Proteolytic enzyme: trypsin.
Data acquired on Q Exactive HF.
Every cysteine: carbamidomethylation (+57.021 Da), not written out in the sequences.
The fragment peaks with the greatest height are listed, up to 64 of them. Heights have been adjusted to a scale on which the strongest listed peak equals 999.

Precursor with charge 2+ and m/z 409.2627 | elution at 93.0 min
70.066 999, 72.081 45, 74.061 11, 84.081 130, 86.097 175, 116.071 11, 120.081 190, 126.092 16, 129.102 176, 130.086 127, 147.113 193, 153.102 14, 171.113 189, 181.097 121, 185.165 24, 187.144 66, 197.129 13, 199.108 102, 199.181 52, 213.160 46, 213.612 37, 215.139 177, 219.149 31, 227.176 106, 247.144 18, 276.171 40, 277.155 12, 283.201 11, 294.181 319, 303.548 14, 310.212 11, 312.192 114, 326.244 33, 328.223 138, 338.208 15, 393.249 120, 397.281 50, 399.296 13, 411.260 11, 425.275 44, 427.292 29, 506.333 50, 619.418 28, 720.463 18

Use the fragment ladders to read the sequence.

Converting the precursor at m/z 409.2627 (2+) to neutral mass gives 816.511 Da.

Series: y; read from: C-terminus; start: water plus a proton (19.018):
y1 147.113: +128.095 = K
y2 294.181: +147.068 = F
y3 393.249: +99.068 = V
y4 506.333: +113.084 = L/I
y5 619.418: +113.085 = L/I
y6 720.463: +101.045 = T
Difference between MH+ and the last y ion: 97.06 = P

Here is the b series, read from the N-terminus and starting from a proton (1.007):
b2 199.108: +198.101 = perhaps P + T (order unknown)
b3 312.192: +113.084 = L/I
b4 425.275: +113.083 = L/I
From the last b ion to the whole peptide (MH+ - H2O): 374.23 = an unread stretch

The peptide that matches is PTLIVFK, with a calculated mass of 816.511 Da. The ladders do not distinguish L from I.

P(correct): 99%
Peak identities: 70.07 is imm P | 72.08 is imm V | 74.06 is imm T | 84.08 is imm K-17 | 86.10 is imm L/I | 120.08 is imm F | 129.10 is y1-18 | 130.09 is y1-17 | 147.11 is y1 | 171.11 is a2 | 181.10 is b2-18 | 185.17 is IV-28 internal | 187.14 is TL-28 internal | 197.13 is TL-18 internal | 199.11 is b2 | 199.18 is LI-28 internal | 213.16 is IV internal | 215.14 is TL internal | 219.15 is VF-28 internal | 227.18 is LI internal | 247.14 is VF internal | 276.17 is y2-18 | 277.16 is y2-17 | 294.18 is y2 | 310.21 is y5(2+) | 312.19 is b3 | 326.24 is LIV internal | 328.22 is TLI internal | 393.25 is y3 | 397.28 is a4 | 425.28 is b4 | 427.29 is TLIV internal | 506.33 is y4 | 619.42 is y5 | 720.46 is y6